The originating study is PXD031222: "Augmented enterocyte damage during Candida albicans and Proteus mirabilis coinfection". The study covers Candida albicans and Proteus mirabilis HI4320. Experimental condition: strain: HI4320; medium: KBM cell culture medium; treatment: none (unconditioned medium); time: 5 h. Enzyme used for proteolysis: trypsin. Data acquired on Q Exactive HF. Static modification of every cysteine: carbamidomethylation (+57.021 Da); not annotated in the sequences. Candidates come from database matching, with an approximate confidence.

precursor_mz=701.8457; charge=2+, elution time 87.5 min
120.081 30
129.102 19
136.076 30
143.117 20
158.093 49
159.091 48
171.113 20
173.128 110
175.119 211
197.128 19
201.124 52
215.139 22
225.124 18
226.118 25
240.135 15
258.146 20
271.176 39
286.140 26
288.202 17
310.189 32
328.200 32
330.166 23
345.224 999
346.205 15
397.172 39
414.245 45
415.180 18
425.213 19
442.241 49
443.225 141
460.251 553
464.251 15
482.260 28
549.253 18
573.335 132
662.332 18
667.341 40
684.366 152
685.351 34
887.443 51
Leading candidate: SIEWPQLSEADK - probable, 90%
Chemical formula: C62H95N15O22; Share of listed intensity explained: 10%; Cleavages seen: 5 of 11; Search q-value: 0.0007; Source protein: Peptidase B (pepB, B4EZU1); Observed mass: 1401.677 Da; Order taken from the database: S1-I2, P5-Q6, S8-K12
Fragment ions: 549.253 -> y5; 662.332 -> y6 +L; 887.443 -> y8 +PQ; 201.124 -> b2 +SI; 330.166 -> b3 +E; 129.102 -> y1-H2O; 173.128 -> a2; 159.091 -> imm W